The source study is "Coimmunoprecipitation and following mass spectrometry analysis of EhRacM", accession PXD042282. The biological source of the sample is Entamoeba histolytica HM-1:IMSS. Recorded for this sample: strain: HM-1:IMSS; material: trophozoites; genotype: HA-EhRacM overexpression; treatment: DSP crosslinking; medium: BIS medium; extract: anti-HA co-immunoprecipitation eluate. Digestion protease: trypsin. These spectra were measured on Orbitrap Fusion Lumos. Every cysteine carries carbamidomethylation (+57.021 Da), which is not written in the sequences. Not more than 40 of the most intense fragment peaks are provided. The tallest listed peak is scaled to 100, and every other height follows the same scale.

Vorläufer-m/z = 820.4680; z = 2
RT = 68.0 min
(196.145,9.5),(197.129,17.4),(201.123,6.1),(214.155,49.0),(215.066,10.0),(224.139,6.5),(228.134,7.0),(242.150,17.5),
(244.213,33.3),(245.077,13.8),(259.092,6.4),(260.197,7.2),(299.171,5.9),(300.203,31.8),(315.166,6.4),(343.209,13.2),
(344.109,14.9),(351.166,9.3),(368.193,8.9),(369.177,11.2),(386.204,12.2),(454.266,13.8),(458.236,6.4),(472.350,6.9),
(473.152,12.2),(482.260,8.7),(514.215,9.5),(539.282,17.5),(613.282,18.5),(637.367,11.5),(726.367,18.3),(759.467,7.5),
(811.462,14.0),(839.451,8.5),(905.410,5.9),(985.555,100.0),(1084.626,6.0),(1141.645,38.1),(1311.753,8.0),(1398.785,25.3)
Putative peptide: QISGIGVPEGTEVILK, 99%
Molecular formula: C73H126N18O24; Monoisotopic mass: 1638.9192 Da; Backbone bonds with an ion: 9 of 15; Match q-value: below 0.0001
Explained peaks:
(196.145,9.5) <?>,(197.129,17.4) <internal-VP>,(201.123,6.1) <internal-IS>,(214.155,49.0) <a2>,(215.066,10.0) <?>,(224.139,6.5) <b2-H2O>,(228.134,7.0) <internal-GIG>,(242.150,17.5) <b2>,
(244.213,33.3) <?>,(245.077,13.8) <?>,(259.092,6.4) <?>,(260.197,7.2) <y2>,(299.171,5.9) <?>,(300.203,31.8) <?>,(315.166,6.4) <internal-SGIG>,(343.209,13.2) <?>,
(344.109,14.9) <?>,(351.166,9.3) <?>,(368.193,8.9) <b4-H2O>,(369.177,11.2) <b4-NH3>,(386.204,12.2) <b4>,(454.266,13.8) <?>,(458.236,6.4) <?>,(472.350,6.9) <y4>,
(473.152,12.2) <?>,(482.260,8.7) <b5-NH3>,(514.215,9.5) <internal-PEGTE>,(539.282,17.5) <b6-NH3>,(613.282,18.5) <internal-PEGTEV>,(637.367,11.5) <b7-H2O>,(726.367,18.3) <?>,(759.467,7.5) <y7>,
(811.462,14.0) <precursor-H2O++>,(839.451,8.5) <?>,(905.410,5.9) <?>,(985.555,100.0) <y9>,(1084.626,6.0) <y10>,(1141.645,38.1) <y11>,(1311.753,8.0) <y13>,(1398.785,25.3) <y14>